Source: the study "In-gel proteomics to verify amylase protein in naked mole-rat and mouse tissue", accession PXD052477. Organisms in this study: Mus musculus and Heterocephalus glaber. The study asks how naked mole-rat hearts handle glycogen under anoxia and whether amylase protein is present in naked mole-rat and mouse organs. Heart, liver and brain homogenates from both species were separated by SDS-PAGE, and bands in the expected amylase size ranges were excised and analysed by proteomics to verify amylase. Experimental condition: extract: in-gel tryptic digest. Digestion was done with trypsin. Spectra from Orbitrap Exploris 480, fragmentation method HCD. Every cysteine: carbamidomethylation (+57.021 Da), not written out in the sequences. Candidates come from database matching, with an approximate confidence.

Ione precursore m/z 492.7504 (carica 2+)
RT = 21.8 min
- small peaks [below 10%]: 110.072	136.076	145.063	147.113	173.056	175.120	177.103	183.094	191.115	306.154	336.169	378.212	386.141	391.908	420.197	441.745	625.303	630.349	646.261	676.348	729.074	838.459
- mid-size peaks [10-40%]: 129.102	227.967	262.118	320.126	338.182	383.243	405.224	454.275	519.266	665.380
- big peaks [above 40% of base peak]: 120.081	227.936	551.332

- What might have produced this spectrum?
  DGFNPAHVK (near certain, 99%)

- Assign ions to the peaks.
  147.113: y(1)+, 383.243: y(3)+, 454.275: y(4)+, 551.332: y(5)+, 665.380: y(6)+, 173.056: b(2)+, 320.126: b(3)+, 129.102: y(1)-H2O+, 145.063: a(2)+, 262.118: FN internal, 405.224: PAHV internal, 420.197: NPAH internal, 110.072: Imm-H, 120.081: Imm-F

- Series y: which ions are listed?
  y1, y3, y4, y5 and y6.

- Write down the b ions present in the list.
  b2 and b3.

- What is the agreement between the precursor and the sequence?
  That is an error of +3.8 ppm, since the calculated m/z is 492.7485.

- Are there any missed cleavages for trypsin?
  None present.